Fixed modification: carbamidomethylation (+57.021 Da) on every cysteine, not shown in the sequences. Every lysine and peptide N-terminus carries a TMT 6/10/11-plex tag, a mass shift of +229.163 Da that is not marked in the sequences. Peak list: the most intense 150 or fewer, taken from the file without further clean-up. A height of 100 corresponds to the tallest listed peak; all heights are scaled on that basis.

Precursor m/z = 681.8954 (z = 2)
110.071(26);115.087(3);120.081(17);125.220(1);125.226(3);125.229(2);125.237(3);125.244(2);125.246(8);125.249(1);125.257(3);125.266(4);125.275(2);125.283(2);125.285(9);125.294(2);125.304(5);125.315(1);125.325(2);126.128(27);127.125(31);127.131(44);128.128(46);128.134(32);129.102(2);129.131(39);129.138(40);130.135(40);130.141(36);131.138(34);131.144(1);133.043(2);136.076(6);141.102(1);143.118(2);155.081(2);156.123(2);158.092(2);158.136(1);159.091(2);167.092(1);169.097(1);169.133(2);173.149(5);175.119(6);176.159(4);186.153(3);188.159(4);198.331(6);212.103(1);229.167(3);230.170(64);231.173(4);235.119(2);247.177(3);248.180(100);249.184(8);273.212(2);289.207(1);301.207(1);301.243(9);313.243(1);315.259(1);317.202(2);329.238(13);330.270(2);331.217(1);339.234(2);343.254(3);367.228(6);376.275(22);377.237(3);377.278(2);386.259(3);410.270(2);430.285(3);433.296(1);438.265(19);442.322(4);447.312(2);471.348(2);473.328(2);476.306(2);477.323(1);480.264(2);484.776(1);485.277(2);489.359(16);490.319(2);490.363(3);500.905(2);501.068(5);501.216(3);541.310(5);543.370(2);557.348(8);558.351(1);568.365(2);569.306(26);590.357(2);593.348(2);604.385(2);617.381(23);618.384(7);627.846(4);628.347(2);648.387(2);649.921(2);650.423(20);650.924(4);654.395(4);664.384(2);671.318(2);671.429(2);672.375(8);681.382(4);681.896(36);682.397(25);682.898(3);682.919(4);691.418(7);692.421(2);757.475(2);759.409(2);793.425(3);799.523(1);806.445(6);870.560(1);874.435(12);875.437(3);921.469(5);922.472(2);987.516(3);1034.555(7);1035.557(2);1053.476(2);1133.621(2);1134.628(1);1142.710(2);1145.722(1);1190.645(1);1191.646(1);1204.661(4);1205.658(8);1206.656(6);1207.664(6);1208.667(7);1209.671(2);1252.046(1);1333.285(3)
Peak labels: 126.128 = reporter ion, 127.125 = reporter ion, 127.131 = reporter ion, 128.128 = reporter ion, 128.134 = reporter ion, 129.131 = reporter ion, 129.138 = reporter ion, 130.135 = reporter ion, 130.141 = reporter ion, 131.138 = reporter ion, 131.144 = reporter ion, 230.170 = tag ion, 231.173 = tag ion M+1, 301.243 = a1, 329.238 = b1, 376.275 = y1, 377.278 = y1 M+1, 442.322 = b2, 471.348 = y2-H2O, 489.359 = y2, 490.363 = y2 M+1, 557.348 = b3, 558.351 = b3 M+1, 604.385 = y3, 672.375 = b4, 681.896 = p²⁺, 682.397 = p²⁺ M+1, 682.898 = p²⁺ M+2, 691.418 = y4, 692.421 = y4 M+1, 759.409 = b5, 806.445 = y5, 874.435 = b6, 875.437 = b6 M+1, 921.469 = y6, 922.472 = y6 M+1, 987.516 = b7, 1034.555 = y7, 1035.557 = y7 M+1
Best candidate: VIDDSDLK (confident)
Molecular formula: C54[13C]8H105N11[15N]2O20; Share of listed intensity explained: 55%; Bond coverage: 7 of 7; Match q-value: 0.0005; Protein match: 78 kDa glucose-regulated protein (hspa5, A0A8C5ADZ0); Position in protein: 347-354; Protein's organism: Gadus morhua; Measured neutral mass: 1361.776 Da; Order not shown by the fragments: none

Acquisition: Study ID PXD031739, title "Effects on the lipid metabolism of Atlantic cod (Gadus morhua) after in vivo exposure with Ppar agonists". The specimen is from Gadus morhua. Juvenile male Atlantic cod were injected with the Ppar agonists WY-14,643 or GW501516 at low and high dose, or with solvent control. Liver proteomics with TMT 10-plex labelling was used to study effects on lipid metabolism. Sample conditions: material: liver. The digest was prepared with trypsin. These are HCD spectra acquired on Q Exactive.